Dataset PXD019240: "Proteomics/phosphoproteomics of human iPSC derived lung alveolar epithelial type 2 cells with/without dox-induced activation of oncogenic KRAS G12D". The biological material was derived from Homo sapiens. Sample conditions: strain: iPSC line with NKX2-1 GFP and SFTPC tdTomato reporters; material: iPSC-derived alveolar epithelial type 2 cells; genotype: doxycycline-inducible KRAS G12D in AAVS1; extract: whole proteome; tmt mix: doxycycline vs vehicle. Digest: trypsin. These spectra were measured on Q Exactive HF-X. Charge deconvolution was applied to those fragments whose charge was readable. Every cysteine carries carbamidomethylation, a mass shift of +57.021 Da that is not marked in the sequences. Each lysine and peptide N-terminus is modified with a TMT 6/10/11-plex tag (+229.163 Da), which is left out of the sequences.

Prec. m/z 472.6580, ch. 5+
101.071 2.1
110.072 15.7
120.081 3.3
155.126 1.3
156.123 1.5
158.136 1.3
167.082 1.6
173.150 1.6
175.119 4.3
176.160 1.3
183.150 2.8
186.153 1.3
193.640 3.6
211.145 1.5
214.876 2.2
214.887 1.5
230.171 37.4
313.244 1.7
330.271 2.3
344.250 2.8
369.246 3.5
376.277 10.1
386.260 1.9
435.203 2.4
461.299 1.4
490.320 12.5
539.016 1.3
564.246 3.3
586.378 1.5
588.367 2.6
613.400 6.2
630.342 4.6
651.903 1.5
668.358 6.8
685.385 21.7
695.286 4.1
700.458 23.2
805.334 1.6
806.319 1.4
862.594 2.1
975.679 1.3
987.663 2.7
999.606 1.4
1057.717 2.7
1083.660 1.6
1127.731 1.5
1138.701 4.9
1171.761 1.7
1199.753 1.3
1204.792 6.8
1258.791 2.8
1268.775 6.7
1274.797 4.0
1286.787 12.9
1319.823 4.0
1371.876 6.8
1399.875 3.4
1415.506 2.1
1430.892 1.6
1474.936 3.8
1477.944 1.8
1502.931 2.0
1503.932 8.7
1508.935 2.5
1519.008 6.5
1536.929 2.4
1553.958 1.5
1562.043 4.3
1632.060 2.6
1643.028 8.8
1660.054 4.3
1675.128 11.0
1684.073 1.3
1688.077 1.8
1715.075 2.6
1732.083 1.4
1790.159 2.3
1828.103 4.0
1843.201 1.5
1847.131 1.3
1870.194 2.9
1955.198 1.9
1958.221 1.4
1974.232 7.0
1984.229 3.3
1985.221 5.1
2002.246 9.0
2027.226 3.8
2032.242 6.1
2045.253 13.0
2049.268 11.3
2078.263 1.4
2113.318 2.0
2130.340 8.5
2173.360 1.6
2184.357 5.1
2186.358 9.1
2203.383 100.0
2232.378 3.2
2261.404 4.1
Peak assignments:
| m/z | ion |
|---|---|
| 101.071 | immonium Q |
| 110.072 | immonium H |
| 175.119 | y1 |
| 193.640 | b1++ |
| 230.171 | intact tag |
| 435.203 | y3 |
| 564.246 | y4 |
| 630.342 | b3 |
| 695.286 | y5 |
| 805.334 | y6-H2O |
| 806.319 | y6-NH3 |
| 1083.660 | b5-NH3 |
| 1171.761 | a6 |
| 1199.753 | b6 |
| 1258.791 | a7 |
| 1268.775 | b7-H2O |
| 1286.787 | b7 |
| 1371.876 | a8 |
| 1399.875 | b8 |
| 1508.935 | a9 |
| 1536.929 | b9 |
Proposed sequence: REDLKVSIHQMEMER, 90%
Modified residues: only the fixed ones; Calculated monoisotopic mass: 2358.2554 Da; Bond coverage: 10 of 14; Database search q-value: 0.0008; From protein: DNA replication complex GINS protein SLD5 (GINS4, Q9BRT9); Position in protein: 70-84; Measured neutral mass: 2358.254 Da